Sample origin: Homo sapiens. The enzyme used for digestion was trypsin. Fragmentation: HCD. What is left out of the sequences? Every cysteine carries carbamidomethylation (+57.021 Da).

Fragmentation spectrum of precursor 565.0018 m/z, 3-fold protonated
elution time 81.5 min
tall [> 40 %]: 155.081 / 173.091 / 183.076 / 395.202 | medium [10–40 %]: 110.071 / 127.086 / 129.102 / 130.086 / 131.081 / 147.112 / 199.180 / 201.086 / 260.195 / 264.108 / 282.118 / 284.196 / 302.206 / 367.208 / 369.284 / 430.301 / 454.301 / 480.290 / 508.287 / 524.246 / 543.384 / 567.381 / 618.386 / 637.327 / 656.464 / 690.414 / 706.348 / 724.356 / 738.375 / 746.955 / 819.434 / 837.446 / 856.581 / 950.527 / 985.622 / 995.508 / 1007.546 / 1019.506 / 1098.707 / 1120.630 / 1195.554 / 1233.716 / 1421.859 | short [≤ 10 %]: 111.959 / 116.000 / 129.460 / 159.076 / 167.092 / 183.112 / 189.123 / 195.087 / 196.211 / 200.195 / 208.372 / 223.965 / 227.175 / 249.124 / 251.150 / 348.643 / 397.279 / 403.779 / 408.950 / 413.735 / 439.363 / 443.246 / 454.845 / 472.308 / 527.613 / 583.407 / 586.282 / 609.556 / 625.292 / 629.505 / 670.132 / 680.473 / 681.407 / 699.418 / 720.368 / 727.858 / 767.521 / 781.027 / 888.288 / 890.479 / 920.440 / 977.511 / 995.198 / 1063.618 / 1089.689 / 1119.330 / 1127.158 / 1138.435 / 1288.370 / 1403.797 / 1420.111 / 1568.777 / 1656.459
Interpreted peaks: 147.112 -> y1, 260.195 -> y2, 430.301 -> y4, 543.384 -> y5, 656.464 -> y6, 856.581 -> y8, 985.622 -> y9, 1098.707 -> y10, 618.386 -> y11 2+, 690.414 -> y13 2+, 746.955 -> y14 2+, 201.086 -> b2, 129.102 -> y1-H2O, 130.086 -> y1-NH3, 681.407 -> y13-H2O 2+, 183.076 -> b2-H2O, 920.440 -> b9-H2O, 1019.506 -> b10-H2O, 173.091 -> a2, 264.108 -> int. SGH-H2O, 282.118 -> int. SGH, 284.196 -> int. ILG, 395.202 -> int. LSGH, 397.279 -> int. ILGL, 443.246 -> int. LETV, 110.071 -> immonium H
Top hit: (ac)-SALSGHLETVILGLLK
Estimated confidence: firm, 99%
Lower-ranked matches: n/a
Modified residues: acetylation on the N-terminus
Calculated mass: 1691.9822 Da
Precursor error: +0.8 ppm
Intensity explained: 47%
Cleavages seen: 11 of 15
Observed mass: 1691.984 Da